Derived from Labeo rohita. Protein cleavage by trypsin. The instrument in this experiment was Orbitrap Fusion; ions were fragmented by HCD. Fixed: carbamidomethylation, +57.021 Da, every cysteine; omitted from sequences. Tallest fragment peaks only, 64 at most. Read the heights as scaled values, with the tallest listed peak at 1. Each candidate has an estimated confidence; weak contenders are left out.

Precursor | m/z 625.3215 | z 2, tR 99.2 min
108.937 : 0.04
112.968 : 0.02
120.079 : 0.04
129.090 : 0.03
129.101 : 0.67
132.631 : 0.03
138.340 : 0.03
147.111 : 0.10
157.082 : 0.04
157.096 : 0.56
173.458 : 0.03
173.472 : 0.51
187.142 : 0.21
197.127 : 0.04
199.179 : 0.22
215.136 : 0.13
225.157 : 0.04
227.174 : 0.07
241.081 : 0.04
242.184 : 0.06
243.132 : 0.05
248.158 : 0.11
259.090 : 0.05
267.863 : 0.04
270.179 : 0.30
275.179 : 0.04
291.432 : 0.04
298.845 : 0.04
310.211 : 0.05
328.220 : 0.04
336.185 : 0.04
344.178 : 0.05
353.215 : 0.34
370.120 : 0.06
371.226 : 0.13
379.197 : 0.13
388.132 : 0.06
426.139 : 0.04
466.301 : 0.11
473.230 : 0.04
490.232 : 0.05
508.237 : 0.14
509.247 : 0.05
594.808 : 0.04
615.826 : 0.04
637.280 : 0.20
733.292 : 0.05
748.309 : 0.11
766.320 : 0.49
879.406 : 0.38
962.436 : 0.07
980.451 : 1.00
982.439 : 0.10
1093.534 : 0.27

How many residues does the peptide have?
10 residues in total.

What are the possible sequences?
(+43.01)-LITLEEEMTK
Posterior probability: 0.90
Could also be: none

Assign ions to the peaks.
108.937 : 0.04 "n/a"
112.968 : 0.02 "n/a"
120.079 : 0.04 "n/a"
129.090 : 0.03 "n/a"
129.101 : 0.67 "a1"
132.631 : 0.03 "n/a"
138.340 : 0.03 "n/a"
147.111 : 0.10 "y1"
157.082 : 0.04 "n/a"
157.096 : 0.56 "b1"
173.458 : 0.03 "n/a"
173.472 : 0.51 "n/a"
187.142 : 0.21 "internal-IT-28"
197.127 : 0.04 "internal-IT-18"
199.179 : 0.22 "n/a"
215.136 : 0.13 "internal-IT"
225.157 : 0.04 "n/a"
227.174 : 0.07 "n/a"
241.081 : 0.04 "internal-EE-18"
242.184 : 0.06 "a2"
243.132 : 0.05 "internal-LE"
248.158 : 0.11 "y2"
259.090 : 0.05 "internal-EE"
267.863 : 0.04 "n/a"
270.179 : 0.30 "b2"
275.179 : 0.04 "n/a"
291.432 : 0.04 "n/a"
298.845 : 0.04 "n/a"
310.211 : 0.05 "internal-ITL-18"
328.220 : 0.04 "internal-ITL"
336.185 : 0.04 "n/a"
344.178 : 0.05 "internal-TLE"
353.215 : 0.34 "b3-18"
370.120 : 0.06 "internal-EEE-18"
371.226 : 0.13 "b3"
379.197 : 0.13 "y3"
388.132 : 0.06 "internal-EEE"
426.139 : 0.04 "n/a"
466.301 : 0.11 "b4-18"
473.230 : 0.04 "n/a"
490.232 : 0.05 "y4-18"
508.237 : 0.14 "y4"
509.247 : 0.05 "n/a"
594.808 : 0.04 "n/a"
615.826 : 0.04 "n/a"
637.280 : 0.20 "y5"
733.292 : 0.05 "n/a"
748.309 : 0.11 "y6-18"
766.320 : 0.49 "y6"
879.406 : 0.38 "y7"
962.436 : 0.07 "y8-18"
980.451 : 1.00 "y8"
982.439 : 0.10 "n/a"
1093.534 : 0.27 "y9"

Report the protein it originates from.
protein disulfide-isomerase (ROHU_002635, A0A498M105), residues 238 to 247; number of other genes with the same peptide: 1.